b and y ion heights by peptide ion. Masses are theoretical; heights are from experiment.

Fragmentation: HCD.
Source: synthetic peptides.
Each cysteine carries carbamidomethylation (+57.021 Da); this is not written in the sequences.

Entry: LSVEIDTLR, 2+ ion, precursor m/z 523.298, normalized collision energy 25
201.123 100 b2
746.404 97 y6
617.362 83 y5
423.240 77 y7²⁺
845.473 67 y7
504.278 60 y4
932.505 44 y8
429.234 32 b4
389.251 16 y3
300.192 9 b3
466.756 9 y8²⁺
175.119 7 y1
542.318 5 b5
288.203 4 y2
373.706 3 y6²⁺
309.184 1 y5²⁺
657.345 1 b6

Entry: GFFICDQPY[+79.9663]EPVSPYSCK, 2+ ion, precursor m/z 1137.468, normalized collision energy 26
1406.570 100 y11
741.324 73 y6
937.445 51 y8
654.292 49 y5
352.166 40 b3
868.366 28 b7
465.250 14 b4
1337.491 14 b10
394.175 12 y3
905.347 12 y14²⁺
1533.612 10 b12
307.143 9 y2
703.789 9 y11²⁺
1649.655 9 y13
1809.686 8 y14
740.307 6 b6
840.392 6 y7
625.280 5 b5
1066.487 5 y9
1309.517 5 y10
961.889 4 y15²⁺
1035.423 4 y16²⁺
205.097 3 b2
1208.448 3 b9

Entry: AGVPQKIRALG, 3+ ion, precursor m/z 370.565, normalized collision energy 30
441.780 100 y8²⁺
657.441 43 y6
785.499 20 y7
529.346 19 y5
291.174 16 b6²⁺
882.552 16 y8
129.066 10 b2
581.341 8 b6
416.262 6 y4
393.253 4 y7²⁺
519.825 4 y10²⁺
347.716 3 b7²⁺
491.314 3 y9²⁺
228.134 2 b3

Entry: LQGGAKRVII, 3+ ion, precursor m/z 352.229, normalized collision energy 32
462.293 100 b9²⁺
407.269 61 y8²⁺
500.355 39 y4
628.450 39 y5
132.102 37 y1
405.751 37 b8²⁺
756.509 31 y7
813.531 31 y8
699.488 18 y6
378.758 16 y7²⁺
245.186 14 y2
350.247 12 y6²⁺
471.298 12 y9²⁺
242.150 8 b2
314.729 6 y5²⁺
810.494 2 b8

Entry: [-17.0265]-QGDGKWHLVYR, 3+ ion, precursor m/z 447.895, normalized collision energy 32
437.251 100 y3
550.335 74 y4
338.182 31 y2
396.675 26 b7²⁺
344.200 23 y5²⁺
792.342 19 b7
175.119 17 y1
529.798 15 y8²⁺
687.394 14 y5
169.061 9 b2
284.088 7 b3
453.217 7 b8²⁺
501.288 6 y7²⁺
655.283 6 b6
873.473 6 y6
469.204 4 b5
587.312 4 y9²⁺
275.671 3 y4²⁺
341.109 2 b4
615.823 2 y10²⁺
502.751 1 b9²⁺
905.426 1 b8

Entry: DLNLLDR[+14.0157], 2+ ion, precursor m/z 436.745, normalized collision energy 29
644.373 100 y5
417.246 55 y3
530.330 43 y4
229.118 25 b2
189.135 23 y1
304.162 21 y2
343.161 19 b3
456.245 3 b4
265.668 1 y4²⁺

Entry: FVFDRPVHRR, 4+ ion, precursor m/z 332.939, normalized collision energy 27
361.537 100 y8³⁺
394.560 81 y9³⁺
274.172 21 y6³⁺
175.119 20 y1
332.704 15 y5²⁺
541.802 14 y8²⁺
468.268 8 y7²⁺
410.754 5 y6²⁺
312.514 4 y7³⁺
247.144 3 b2
234.643 2 y3²⁺
664.400 2 y5
331.220 1 y2

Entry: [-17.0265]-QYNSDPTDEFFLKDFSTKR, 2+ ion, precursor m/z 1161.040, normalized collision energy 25
865.941 100 y14²⁺
638.362 12 y5
175.119 9 y1
709.377 8 y11²⁺
753.389 8 y6
881.484 6 y7
1417.747 5 y11
389.146 4 b3
994.568 4 y8
1141.636 4 y9
923.455 3 y15²⁺
1180.443 3 b10
1288.705 3 y10
1683.717 3 b14
491.294 2 y4
591.205 2 b5
904.332 2 b8
966.971 2 y16²⁺
1033.375 2 b9
1730.875 2 y14
476.178 1 b4
766.891 1 y12²⁺
1532.774 1 y12

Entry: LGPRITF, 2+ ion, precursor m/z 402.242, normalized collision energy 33
166.086 100 y1
537.351 74 b5
267.134 37 y2
638.398 30 b6
424.267 16 b4
319.703 8 b6²⁺
212.637 1 b4²⁺
268.166 1 b3

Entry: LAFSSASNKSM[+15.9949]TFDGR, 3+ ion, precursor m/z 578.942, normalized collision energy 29
702.315 100 y13²⁺
775.849 91 y14²⁺
658.799 71 y12²⁺
185.128 37 b2
811.367 37 y15²⁺
615.283 28 y11²⁺
232.140 25 y2
579.764 24 y10²⁺
829.351 14 y7
536.248 8 y9²⁺
332.197 6 b3
479.227 6 y8²⁺
595.283 6 y5
347.167 5 y3
494.236 5 y4
957.446 5 y8
742.319 4 y6
175.119 3 y1
419.229 3 b4
570.771 3 b11²⁺
1071.489 3 y9
1158.521 3 y10
664.330 1 b7

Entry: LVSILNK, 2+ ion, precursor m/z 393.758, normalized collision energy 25
574.356 100 y5
213.160 22 b2
673.424 16 y6
261.156 12 y2
374.240 12 y3
487.324 3 y4
147.113 2 y1
300.192 2 b3

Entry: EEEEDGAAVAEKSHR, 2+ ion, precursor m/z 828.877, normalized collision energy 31
727.385 100 y6
897.490 74 y8
1025.549 63 y10
826.453 61 y7
1140.576 52 y11
513.278 50 y10²⁺
699.834 40 y13²⁺
259.092 38 b2
399.210 34 y3
527.305 31 y4
656.347 31 y5
635.313 23 y12²⁺
175.119 22 y1
968.527 22 y9
570.791 21 y11²⁺
1269.618 20 y12
388.135 18 b3
831.300 15 b8
312.178 13 y2
760.263 11 b7
764.355 10 y14²⁺
1398.661 9 y13
632.205 8 b5
930.369 8 b9
449.249 7 y8²⁺
517.178 5 b4
484.767 4 y9²⁺
689.226 4 b6
1345.575 4 b13
1482.634 3 b14
413.730 2 y7²⁺

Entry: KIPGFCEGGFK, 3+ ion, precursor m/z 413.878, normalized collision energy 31
408.224 100 y4
537.267 82 y5
147.113 68 y1
697.297 58 y6
396.261 46 b4
294.181 28 y2
901.387 26 y8
242.186 20 b2
351.203 20 y3
499.724 18 y9²⁺
543.329 10 b5
844.366 10 y7
272.168 4 b5²⁺
349.152 4 y6²⁺